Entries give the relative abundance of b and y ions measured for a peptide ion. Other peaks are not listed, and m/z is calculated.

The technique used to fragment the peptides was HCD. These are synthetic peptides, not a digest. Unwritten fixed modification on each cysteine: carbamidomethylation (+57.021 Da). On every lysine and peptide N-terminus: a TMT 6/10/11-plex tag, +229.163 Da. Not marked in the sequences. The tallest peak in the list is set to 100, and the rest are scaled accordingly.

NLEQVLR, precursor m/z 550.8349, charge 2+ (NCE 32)
175.119;100 (y1)
813.467;93 (b5)
714.398;86 (b4)
586.340;53 (b3)
926.551;51 (b6)
515.330;37 (y4)
344.213;24 (b1)
757.457;23 (y6)
457.297;20 (b2)
644.373;14 (y5)
288.203;5 (y2)
387.271;3 (y3)

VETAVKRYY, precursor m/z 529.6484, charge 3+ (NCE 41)
630.366;100 (b4)
559.329;66 (b3)
458.281;55 (b2)
543.850;39 (b6(2+))
329.239;34 (b1)
1258.699;27 (y8)
729.434;25 (b5)
565.332;24 (y7(2+))
629.853;24 (y8(2+))
182.081;10 (y1)
1028.609;8 (y6)
1129.657;8 (y7)
957.572;7 (y5)
345.145;6 (y2)
501.246;6 (y3)
514.808;6 (y6(2+))
858.503;6 (y4)

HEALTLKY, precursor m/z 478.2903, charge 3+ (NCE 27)
539.339;100 (y2)
567.309;81 (b3)
753.471;60 (y4)
284.158;57 (b3(2+))
652.423;53 (y3)
680.393;36 (b4)
340.700;30 (b4(2+))
391.224;27 (b5(2+))
781.441;25 (b5)
496.272;18 (b2)
248.639;17 (b2(2+))
626.395;10 (b7(2+))
367.229;8 (b1)
866.555;8 (y5)
182.081;7 (y1)
377.239;5 (y4(2+))
447.766;3 (b6(2+))
433.781;2 (y5(2+))

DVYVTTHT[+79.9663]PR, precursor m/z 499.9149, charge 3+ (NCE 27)
272.172;100 (y2)
607.329;44 (b3)
613.786;40 (b8(2+))
706.397;21 (b4)
444.266;19 (b2)
396.674;12 (y6(2+))
295.626;11 (y4(2+))
346.150;11 (y5(2+))
792.340;10 (y6)
523.279;9 (b7(2+))
590.245;9 (y4)
691.292;9 (y5)
175.119;8 (y1)
807.445;7 (b5)
453.186;5 (y3)
908.493;5 (b6)
345.197;2 (b1)
446.208;2 (y7(2+))

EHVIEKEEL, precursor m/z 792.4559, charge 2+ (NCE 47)
496.272;100 (b2)
359.213;93 (b1)
595.340;47 (b3)
708.424;12 (b4)
747.445;10 (y4)
876.488;10 (y5)
837.467;8 (b5)
989.572;7 (y6)
1088.640;3 (y7)
1225.699;2 (y8)
597.866;1 (b6(2+))

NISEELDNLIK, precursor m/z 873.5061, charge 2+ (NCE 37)
376.276;100 (y1)
344.213;71 (b1)
1030.525;66 (b7)
716.487;63 (y4)
802.414;48 (b5)
457.297;41 (b2)
1144.568;41 (b8)
489.360;38 (y2)
1257.652;34 (b9)
673.372;29 (b4)
1289.715;27 (y9)
544.329;23 (b3)
831.514;21 (y5)
915.498;21 (b6)
944.598;18 (y6)
1370.736;18 (b10)
602.444;17 (y3)
1073.640;17 (y7)
1202.683;10 (y8)
1402.799;10 (y10)

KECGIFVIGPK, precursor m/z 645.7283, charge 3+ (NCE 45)
467.265;100 (b4(2+))
530.350;85 (y3)
523.807;63 (b5(2+))
376.276;52 (y1)
473.328;51 (y2)
597.341;35 (b6(2+))
438.754;33 (b3(2+))
643.434;31 (y4)
933.523;23 (b4)
358.739;19 (b2(2+))
1046.607;14 (b5)
237.168;11 (y2(2+))
587.428;11 (b1)
1193.675;10 (b6)
716.471;7 (b2)
742.502;7 (y5)
294.218;5 (b1(2+))
646.875;5 (b7(2+))
876.501;5 (b3)
1292.744;2 (b7)
265.679;1 (y3(2+))

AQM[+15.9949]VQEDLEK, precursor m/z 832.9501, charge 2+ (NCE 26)
618.402;100 (y3)
376.276;65 (y1)
1047.498;48 (b7)
301.207;34 (b1)
429.266;29 (b2)
733.429;26 (y4)
990.531;26 (y6)
1289.625;19 (b9)
1089.599;18 (y7)
505.318;17 (y2)
862.472;17 (y5)
576.301;16 (b3)
675.370;16 (b4)
932.471;12 (b6)
803.428;10 (b5)
1160.582;6 (b8)
1236.634;6 (y8)

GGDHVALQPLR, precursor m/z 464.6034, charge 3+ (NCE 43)
459.240;100 (b3)
298.653;26 (b4(2+))
596.299;22 (b4)
697.436;17 (y6)
175.119;16 (y1)
385.256;13 (y3)
626.398;8 (y5)
344.213;5 (b2)
348.187;4 (b5(2+))
513.314;4 (y4)
796.504;4 (y7)
383.706;3 (b6(2+))
287.192;2 (b1)
288.203;2 (y2)

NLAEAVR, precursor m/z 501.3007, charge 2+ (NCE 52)
175.119;100 (y1)
344.213;76 (b1)
457.297;75 (b2)
528.334;66 (b3)
657.377;50 (b4)
345.224;30 (y3)
658.388;17 (y6)
274.187;10 (y2)
545.304;7 (y5)
474.267;5 (y4)
728.414;5 (b5)